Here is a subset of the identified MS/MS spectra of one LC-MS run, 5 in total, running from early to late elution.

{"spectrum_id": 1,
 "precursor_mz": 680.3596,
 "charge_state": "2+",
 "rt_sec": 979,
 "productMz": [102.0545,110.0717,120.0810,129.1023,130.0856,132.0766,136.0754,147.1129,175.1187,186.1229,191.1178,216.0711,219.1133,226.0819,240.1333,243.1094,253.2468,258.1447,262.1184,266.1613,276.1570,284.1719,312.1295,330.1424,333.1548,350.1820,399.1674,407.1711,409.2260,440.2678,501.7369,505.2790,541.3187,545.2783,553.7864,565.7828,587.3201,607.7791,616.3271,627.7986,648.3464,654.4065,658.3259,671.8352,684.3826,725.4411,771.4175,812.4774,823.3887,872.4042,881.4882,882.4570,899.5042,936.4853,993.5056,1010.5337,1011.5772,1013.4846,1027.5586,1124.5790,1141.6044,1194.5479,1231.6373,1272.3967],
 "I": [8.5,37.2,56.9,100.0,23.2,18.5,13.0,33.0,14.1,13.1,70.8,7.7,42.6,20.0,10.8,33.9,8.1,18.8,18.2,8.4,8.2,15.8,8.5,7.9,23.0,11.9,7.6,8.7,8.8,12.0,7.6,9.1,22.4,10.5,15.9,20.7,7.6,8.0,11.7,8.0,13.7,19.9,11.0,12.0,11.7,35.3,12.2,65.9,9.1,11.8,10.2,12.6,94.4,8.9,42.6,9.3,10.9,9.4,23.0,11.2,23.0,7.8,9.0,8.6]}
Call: AFNQSSALTRHK (very high)
Calculated mass: 1358.7055 Da; Neutral mass: 1358.705 Da
Ion assignments:
immonium H 110.0717
immonium F 120.0810
y_1-H2O 129.1023
y_1-NH3 130.0856
y_1 147.1129
a_2 191.1178
b_2 219.1133
int NQ 243.1094
int FN 262.1184
y_2-H2O 266.1613
y_2 284.1719
int NQS-H2O 312.1295
int NQS 330.1424
b_3 333.1548
y_3 440.2678
y_9-H2O²⁺ 505.2790
y_4 541.3187
y_5 654.4065
y_6 725.4411
y_7 812.4774
y_8-H2O 881.4882
y_8 899.5042
y_9-NH3 1010.5337
y_9 1027.5586
y_10-NH3 1124.5790
y_10 1141.6044

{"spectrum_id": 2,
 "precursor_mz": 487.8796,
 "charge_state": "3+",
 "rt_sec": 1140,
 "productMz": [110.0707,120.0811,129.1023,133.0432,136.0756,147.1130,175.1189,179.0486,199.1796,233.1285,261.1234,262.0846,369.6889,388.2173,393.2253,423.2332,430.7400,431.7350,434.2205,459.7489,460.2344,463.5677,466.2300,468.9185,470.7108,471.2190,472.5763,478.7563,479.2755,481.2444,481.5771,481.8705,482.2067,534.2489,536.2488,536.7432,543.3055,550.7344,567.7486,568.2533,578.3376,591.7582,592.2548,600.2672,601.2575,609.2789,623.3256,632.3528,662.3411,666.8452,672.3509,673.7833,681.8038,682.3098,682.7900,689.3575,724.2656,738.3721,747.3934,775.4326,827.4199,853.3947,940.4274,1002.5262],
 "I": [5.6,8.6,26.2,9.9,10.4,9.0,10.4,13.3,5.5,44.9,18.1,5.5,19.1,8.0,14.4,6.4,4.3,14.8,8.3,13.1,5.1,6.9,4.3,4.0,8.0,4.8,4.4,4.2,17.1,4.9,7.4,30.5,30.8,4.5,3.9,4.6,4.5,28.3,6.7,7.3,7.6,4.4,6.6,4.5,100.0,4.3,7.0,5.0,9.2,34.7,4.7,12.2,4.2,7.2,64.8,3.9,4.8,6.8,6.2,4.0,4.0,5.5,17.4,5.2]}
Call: PYTC(cam)SDC(cam)GKAFR (very high)
Calculated mass: 1460.6177 Da; Neutral mass: 1460.617 Da
Ion assignments:
immonium F 120.0811
immonium C(cam) 133.0432
immonium Y 136.0756
y_1 175.1189
a_2 233.1285
b_2 261.1234
int TC(cam) 262.0846
y_6²⁺ 369.6889
y_3 393.2253
parent-NH3³⁺ 482.2067
y_9²⁺ 550.7344
y_5 578.3376
y_10-H2O²⁺ 592.2548
y_10²⁺ 601.2575
y_11-H2O²⁺ 673.7833
y_11²⁺ 682.7900
b_6 724.2656
y_6 738.3721
y_7 853.3947
y_8 940.4274

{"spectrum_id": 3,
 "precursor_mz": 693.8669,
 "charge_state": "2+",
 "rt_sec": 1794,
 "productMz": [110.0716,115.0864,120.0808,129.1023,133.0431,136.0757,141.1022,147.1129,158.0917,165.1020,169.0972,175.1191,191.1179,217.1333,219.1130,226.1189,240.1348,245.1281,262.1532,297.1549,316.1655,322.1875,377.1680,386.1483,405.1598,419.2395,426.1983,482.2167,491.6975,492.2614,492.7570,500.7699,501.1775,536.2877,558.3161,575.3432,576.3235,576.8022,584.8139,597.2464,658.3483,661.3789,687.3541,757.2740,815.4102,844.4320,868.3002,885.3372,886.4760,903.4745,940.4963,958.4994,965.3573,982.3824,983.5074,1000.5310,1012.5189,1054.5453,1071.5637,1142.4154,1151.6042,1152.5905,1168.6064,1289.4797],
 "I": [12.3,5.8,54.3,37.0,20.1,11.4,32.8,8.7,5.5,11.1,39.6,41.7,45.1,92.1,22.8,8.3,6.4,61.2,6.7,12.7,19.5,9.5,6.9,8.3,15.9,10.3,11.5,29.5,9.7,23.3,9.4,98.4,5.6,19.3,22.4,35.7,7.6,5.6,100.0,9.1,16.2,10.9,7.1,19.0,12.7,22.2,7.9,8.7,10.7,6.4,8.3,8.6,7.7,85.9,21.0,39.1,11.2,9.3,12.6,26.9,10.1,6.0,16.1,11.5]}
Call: AFPAPAQEPRFR (very high)
Calculated mass: 1385.7204 Da; Neutral mass: 1385.719 Da
Ion assignments:
immonium F 120.0808
int PA-CO 141.1022
y_1-NH3 158.0917
int PA 169.0972
y_1 175.1191
a_2 191.1179
int FP-CO 217.1333
b_2 219.1130
int APA 240.1348
int FP 245.1281
int PAQ 297.1549
b_3 316.1655
y_2 322.1875
int PAQE 426.1983
y_8-NH3²⁺ 492.2614
y_8²⁺ 500.7699
y_9²⁺ 536.2877
y_4-NH3 558.3161
y_4 575.3432
y_10²⁺ 584.8139
y_11²⁺ 658.3483
y_5-NH3 687.3541
y_6-NH3 815.4102
y_7 903.4745
y_8-NH3 983.5074
y_8 1000.5310
y_9-NH3 1054.5453
y_9 1071.5637
y_10-NH3 1151.6042

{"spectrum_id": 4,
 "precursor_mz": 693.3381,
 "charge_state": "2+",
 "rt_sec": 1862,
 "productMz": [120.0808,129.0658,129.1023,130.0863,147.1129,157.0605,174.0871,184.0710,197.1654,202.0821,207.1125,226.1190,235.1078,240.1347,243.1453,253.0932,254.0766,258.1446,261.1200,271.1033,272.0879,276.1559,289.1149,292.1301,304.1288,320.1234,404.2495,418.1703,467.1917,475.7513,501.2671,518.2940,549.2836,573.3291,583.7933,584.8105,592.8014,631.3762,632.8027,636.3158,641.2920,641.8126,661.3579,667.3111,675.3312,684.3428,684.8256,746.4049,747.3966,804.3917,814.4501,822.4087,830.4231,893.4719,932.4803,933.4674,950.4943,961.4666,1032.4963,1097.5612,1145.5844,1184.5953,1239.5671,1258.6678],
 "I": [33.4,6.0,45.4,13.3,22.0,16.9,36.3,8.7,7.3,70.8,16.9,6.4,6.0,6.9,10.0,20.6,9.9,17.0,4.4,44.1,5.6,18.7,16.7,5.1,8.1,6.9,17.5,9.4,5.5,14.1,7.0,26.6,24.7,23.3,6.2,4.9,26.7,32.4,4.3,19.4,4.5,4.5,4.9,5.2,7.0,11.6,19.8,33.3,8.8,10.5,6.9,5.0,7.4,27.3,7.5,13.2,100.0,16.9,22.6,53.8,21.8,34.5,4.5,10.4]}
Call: NSSFGFDINKEK (very high)
Calculated mass: 1384.6623 Da; Neutral mass: 1384.662 Da
Ion assignments:
immonium F 120.0808
y_1-H2O 129.1023
y_1-NH3 130.0863
y_1 147.1129
a_2 174.0871
b_2-H2O 184.0710
b_2 202.0821
int SF-CO 207.1125
int SF 235.1078
int NK 243.1453
y_2-H2O 258.1446
a_3 261.1200
b_3-H2O 271.1033
b_3-NH3 272.0879
y_2 276.1559
b_3 289.1149
int SFG 292.1301
int GFD 320.1234
y_3 404.2495
b_4-H2O 418.1703
int FGFD 467.1917
y_8²⁺ 475.7513
y_4-NH3 501.2671
y_4 518.2940
y_9²⁺ 549.2836
y_10-H2O²⁺ 583.7933
y_10²⁺ 592.8014
y_5 631.3762
y_11²⁺ 636.3158
parent-NH3²⁺ 684.8256
y_6 746.4049
y_7 893.4719
y_8-H2O 932.4803
y_8-NH3 933.4674
y_8 950.4943
y_9 1097.5612
y_10 1184.5953
b_11 1239.5671

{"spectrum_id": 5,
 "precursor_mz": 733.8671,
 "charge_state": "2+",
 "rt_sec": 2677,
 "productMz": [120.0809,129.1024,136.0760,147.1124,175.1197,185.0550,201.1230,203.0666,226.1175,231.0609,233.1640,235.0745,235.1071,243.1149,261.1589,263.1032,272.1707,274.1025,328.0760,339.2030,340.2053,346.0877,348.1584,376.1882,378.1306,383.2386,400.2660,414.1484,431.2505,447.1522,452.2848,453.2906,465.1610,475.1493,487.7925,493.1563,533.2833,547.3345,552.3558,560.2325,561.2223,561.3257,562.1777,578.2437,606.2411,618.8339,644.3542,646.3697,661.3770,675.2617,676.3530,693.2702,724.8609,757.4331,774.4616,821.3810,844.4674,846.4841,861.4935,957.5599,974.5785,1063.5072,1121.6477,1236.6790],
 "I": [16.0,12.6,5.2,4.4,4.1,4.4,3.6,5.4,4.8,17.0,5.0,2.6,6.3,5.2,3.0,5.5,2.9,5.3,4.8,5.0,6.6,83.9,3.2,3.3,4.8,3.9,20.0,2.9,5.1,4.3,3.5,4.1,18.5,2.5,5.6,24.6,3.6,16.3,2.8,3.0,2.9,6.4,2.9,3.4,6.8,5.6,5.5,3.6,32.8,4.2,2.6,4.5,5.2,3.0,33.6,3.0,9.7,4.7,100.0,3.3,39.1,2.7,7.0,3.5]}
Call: DDDFLSLNFPRK (very high)
Calculated mass: 1465.7201 Da; Neutral mass: 1465.720 Da
Ion assignments:
immonium F 120.0809
y_1-H2O 129.1024
y_1 147.1124
int LS 201.1230
a_2 203.0666
b_2 231.0609
int FL-CO 233.1640
int DF-CO 235.1071
int FL 261.1589
int DF 263.1032
b_3-H2O 328.0760
b_3 346.0877
int DFL 376.1882
int DDF 378.1306
y_3-NH3 383.2386
y_3 400.2660
y_7²⁺ 431.2505
a_4 465.1610
b_4-H2O 475.1493
y_8²⁺ 487.7925
b_4 493.1563
y_4 547.3345
y_9²⁺ 561.3257
a_5 578.2437
b_5 606.2411
y_10²⁺ 618.8339
y_5-NH3 644.3542
y_5 661.3770
b_6-H2O 675.2617
y_11²⁺ 676.3530
b_6 693.2702
parent-H2O²⁺ 724.8609
y_6-NH3 757.4331
y_6 774.4616
y_7-NH3 844.4674
y_7 861.4935
y_8 974.5785
y_9 1121.6477
y_10 1236.6790

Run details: The sample: run type: standard. Fragmentation mode: HCD. Material: synthetic peptides.